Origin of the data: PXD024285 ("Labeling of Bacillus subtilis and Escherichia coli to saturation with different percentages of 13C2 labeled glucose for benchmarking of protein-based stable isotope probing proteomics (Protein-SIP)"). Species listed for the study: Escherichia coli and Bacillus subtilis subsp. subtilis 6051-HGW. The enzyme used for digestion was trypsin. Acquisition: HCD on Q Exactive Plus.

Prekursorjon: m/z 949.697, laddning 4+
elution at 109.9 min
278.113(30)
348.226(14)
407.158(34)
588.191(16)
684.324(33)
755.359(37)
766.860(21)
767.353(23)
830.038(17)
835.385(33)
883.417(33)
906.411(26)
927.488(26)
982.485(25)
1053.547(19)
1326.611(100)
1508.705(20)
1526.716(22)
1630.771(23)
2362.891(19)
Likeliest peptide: NYEVSELAANYDNETGLVSSISIGDTAVQAESFSSK
Conf.: good
Mods: none
Calculated monoisotopic mass: 3794.7647 Da
Explained intensity: 69%
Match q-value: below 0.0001
Source protein: Flagellar hook-associated protein 1 (flgK, P39810)
Organism: Bacillus subtilis
Observed mass: 3794.759 Da
Order not shown by the fragments: N1-Y2, V4-L7, A9-I21, S22-I23, G24-A27, E31-K36
Ions assigned:
278.11,b2
407.16,b3
684.32,y6
755.36,y7
835.39,b7
883.42,y8
906.41,b8
982.49,y9
1326.61,y13
1508.71,y15-H2O
1526.72,y15